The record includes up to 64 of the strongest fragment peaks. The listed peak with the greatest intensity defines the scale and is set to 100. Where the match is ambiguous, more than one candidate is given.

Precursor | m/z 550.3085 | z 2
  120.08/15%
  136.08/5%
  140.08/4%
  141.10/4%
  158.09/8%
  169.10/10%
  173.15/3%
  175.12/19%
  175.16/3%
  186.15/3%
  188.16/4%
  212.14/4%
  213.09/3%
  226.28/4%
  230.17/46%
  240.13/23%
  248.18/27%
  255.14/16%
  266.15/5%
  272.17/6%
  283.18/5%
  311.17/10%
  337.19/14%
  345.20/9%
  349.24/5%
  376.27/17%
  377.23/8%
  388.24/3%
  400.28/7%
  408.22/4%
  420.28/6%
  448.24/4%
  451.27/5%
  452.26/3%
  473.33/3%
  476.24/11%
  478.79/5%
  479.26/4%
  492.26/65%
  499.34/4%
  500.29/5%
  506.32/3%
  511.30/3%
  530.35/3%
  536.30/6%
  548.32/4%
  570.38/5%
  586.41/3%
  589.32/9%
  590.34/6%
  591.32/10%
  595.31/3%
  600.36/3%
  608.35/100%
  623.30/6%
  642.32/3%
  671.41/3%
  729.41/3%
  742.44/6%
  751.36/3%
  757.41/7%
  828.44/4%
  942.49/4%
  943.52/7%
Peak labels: y1 = 175.12; y2 = 272.17; y5 = 511.30; y6 = 608.35; b1 = 377.23; b2 = 492.26; b3 = 589.32; b5 = 757.41; b6 = 828.44; y1-NH3 = 158.09; y2-NH3 = 255.14; y6-NH3 = 591.32; a1 = 349.24; a5 = 729.41; internal PA-CO = 141.10; internal PA = 169.10; internal DP = 213.09; internal PAA = 240.13; internal PPA = 266.15; internal PPAA = 337.19; immonium F = 120.08; cleaved tag = 230.17
Best candidate: [TMT6plex]-FDPPAAPR, probability 0.99
Chemical formula: C48[13C]4H79N12[15N]O13 | Precursor mass error: -0.0 ppm | Matched intensity: 63% | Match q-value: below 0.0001 | Order not shown by the fragments: P4-A5

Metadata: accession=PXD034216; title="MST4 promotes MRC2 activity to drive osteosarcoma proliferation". Biological source: Homo sapiens. Sample details: strain: SaOS-2; material: osteosarcoma cells; tmt mix: MST4 overexpression and empty vector control, three replicates each. Cleaved with trypsin. Fragmentation was carried out by HCD, with Orbitrap Fusion as the instrument.